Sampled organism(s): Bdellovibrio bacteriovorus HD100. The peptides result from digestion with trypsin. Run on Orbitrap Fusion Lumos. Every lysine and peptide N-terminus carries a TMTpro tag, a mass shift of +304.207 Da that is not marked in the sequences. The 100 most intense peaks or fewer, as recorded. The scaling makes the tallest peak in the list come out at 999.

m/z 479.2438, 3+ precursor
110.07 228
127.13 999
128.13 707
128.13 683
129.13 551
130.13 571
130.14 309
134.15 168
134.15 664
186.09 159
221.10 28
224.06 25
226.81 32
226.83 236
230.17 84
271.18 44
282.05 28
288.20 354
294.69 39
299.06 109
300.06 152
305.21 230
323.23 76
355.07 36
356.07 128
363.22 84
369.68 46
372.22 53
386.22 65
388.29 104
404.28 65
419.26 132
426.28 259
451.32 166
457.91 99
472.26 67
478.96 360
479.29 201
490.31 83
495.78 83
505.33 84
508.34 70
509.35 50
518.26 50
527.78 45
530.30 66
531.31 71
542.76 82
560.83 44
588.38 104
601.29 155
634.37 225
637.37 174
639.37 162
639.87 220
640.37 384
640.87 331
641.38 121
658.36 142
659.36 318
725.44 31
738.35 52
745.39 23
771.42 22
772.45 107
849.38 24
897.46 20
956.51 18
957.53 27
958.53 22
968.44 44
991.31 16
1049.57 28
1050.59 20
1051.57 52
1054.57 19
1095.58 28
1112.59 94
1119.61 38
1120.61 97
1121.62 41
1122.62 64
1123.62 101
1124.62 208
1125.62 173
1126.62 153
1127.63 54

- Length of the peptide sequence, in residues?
  Residue count: 9.

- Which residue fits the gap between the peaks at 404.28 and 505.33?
  The gap is 101.05, which matches threonine (T), residue mass 101.05.

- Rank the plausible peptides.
  VTEHM[Oxidation]DDIR
Chance of being right: 99%

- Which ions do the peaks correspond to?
  127.13 is reporter, 128.13 is reporter, 128.13 is reporter, 134.15 is reporter, 130.13 is reporter, 129.13 is reporter, 288.20 is y2, 130.14 is reporter, 305.21 is whole tag, 110.07 is H immonium, 634.37 is b3, 134.15 is reporter, 601.29 is y5-CH4SO, 457.91 is parent-CH4SO^3+, 505.33 is b2, 404.28 is b1, 386.22 is b4^2+, 738.35 is y6-CH4SO, 518.26 is y4, 968.44 is y8-CH4SO, 271.18 is y2-NH3, 771.42 is b4

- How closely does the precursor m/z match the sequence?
  Calculation gives m/z 479.2439, hence an error of -0.1 ppm.

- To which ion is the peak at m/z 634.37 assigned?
  The ion at m/z 634.37 is b3, corresponding to the first 3 residues (VTE), charge 1+.

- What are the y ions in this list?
  y2 and y4.